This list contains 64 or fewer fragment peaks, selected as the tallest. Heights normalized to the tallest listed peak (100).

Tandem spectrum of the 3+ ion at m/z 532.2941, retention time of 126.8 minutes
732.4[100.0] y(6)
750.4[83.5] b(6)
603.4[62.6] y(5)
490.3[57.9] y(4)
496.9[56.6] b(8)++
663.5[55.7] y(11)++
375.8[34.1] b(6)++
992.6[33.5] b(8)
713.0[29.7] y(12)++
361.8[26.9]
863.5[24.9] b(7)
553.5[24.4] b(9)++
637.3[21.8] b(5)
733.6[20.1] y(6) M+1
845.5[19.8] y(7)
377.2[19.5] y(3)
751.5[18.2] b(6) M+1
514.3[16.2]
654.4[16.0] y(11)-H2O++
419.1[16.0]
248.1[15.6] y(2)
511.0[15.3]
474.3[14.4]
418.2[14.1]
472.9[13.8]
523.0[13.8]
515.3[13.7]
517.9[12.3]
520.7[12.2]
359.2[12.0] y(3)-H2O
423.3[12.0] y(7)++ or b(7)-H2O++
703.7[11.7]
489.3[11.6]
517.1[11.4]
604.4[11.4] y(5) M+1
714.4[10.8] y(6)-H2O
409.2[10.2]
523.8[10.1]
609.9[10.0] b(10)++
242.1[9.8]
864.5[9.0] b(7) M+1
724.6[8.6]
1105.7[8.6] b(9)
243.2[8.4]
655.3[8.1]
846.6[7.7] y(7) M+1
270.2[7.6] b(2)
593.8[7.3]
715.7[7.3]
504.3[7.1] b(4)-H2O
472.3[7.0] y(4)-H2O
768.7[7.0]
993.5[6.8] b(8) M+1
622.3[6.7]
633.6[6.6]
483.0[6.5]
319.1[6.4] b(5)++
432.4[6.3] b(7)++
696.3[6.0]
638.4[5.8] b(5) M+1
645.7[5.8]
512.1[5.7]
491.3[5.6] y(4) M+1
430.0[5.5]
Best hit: [Carbamidomethyl]-LVDHDIIEILETK (likely)

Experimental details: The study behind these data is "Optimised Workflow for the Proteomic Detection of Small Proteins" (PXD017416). The sample derives from Bacillus subtilis subsp. subtilis str. 168. Sample details: strain: 168 trp+; material: cells; extract: Lys-C digest; method: LTQ Orbitrap Elite, CID. Fragmented by CID. Low-resolution MS/MS; allow 0.5 m/z on fragment masses.